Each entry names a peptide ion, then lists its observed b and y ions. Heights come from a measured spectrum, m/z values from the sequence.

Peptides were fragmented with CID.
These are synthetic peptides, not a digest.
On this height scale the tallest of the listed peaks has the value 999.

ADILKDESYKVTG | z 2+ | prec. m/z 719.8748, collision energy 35
276.155  120 (y(3))
300.155  130 (b(3))
404.250  60 (y(4))
413.239  80 (b(4))
513.759  50 (y(9)++)
518.253  170 (b(9)++)
541.334  50 (b(5))
567.314  90 (y(5))
570.301  80 (y(10)++)
582.301  160 (b(10)++)
626.843  450 (y(11)++)
631.835  999 (b(11)++)
654.346  190 (y(6))
656.361  170 (b(6))
682.359  370 (b(12)++)
684.356  100 (y(12)++)
783.388  60 (y(7))
785.404  110 (b(7))
872.436  50 (b(8))
898.415  190 (y(8))
1026.510  170 (y(9))
1035.499  380 (b(9))
1139.594  50 (y(10))
1163.594  260 (b(10))
1262.663  30 (b(11))

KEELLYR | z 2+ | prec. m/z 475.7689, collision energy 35
175.119  50 (y(1))
258.145  40 (b(2))
338.182  120 (y(2))
387.187  40 (b(3))
451.266  160 (y(3))
500.271  200 (b(4))
564.350  240 (y(4))
613.356  40 (b(5))
693.393  709 (y(5))
776.419  40 (b(6))
822.436  999 (y(6))

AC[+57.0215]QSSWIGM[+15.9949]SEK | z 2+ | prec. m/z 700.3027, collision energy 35
232.075  100 (b(2))
276.155  20 (y(2))
360.134  80 (b(3))
363.187  150 (y(3))
447.166  80 (b(4))
510.223  100 (y(4))
534.198  70 (b(5))
567.244  999 (y(5))
584.769  170 (y(10)++)
664.784  120 (y(11)++)
680.328  490 (y(6))
720.277  100 (b(6))
833.361  290 (b(7))
866.408  370 (y(7))
890.383  50 (b(8))
953.440  300 (y(8))
1037.418  100 (b(9))
1040.472  430 (y(9))
1124.450  20 (b(10))
1168.530  330 (y(10))
1253.493  50 (b(11))